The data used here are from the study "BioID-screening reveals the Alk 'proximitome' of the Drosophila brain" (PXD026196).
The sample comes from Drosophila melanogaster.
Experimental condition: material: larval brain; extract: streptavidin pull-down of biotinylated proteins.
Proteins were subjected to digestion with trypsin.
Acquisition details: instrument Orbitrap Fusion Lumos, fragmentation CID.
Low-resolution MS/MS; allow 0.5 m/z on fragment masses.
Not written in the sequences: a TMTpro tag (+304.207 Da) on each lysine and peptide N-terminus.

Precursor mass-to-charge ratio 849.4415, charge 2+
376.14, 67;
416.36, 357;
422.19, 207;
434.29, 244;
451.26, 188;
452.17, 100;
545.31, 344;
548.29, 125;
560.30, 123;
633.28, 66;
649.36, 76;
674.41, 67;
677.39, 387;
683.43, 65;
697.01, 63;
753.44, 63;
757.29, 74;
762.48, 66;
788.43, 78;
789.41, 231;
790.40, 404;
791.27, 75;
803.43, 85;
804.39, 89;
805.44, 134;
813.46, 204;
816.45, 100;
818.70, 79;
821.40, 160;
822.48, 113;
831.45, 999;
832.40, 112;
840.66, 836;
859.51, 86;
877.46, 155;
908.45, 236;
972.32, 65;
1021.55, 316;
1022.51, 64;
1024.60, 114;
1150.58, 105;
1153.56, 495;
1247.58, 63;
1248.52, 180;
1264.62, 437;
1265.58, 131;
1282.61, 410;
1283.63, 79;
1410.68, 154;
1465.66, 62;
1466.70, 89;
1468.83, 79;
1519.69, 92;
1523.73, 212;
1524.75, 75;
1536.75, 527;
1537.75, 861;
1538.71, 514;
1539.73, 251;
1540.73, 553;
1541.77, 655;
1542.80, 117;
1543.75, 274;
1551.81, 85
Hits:
* ENELSFEEGAIR (secure)
Mods: only the fixed ones | Formula: C67[13C]7H117N17[15N]2O26 | Calculated mass: 1696.8593 Da | Precursor error: +5.4 ppm | Bond coverage: 10 of 11 | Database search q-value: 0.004
Peak annotations: 416.36 y4, 434.29 b1, 545.31 y5, 548.29 b2, 633.28 y11(2+), 649.36 a3, 674.41 y6, 677.39 b3, 762.48 a4, 790.40 b4, 791.27 b4 13C, 803.43 y7-H2O, 804.39 y7-NH3, 821.40 y7, 840.66 parent-H2O(2+), 859.51 b5-H2O, 877.46 b5, 908.45 y8, 1021.55 y9, 1022.51 y9 13C, 1024.60 b6, 1150.58 y10, 1153.56 b7, 1247.58 y11-NH3, 1264.62 y11, 1282.61 b8, 1283.63 b8 13C, 1410.68 b10, 1523.73 b11, 1524.75 b11 13C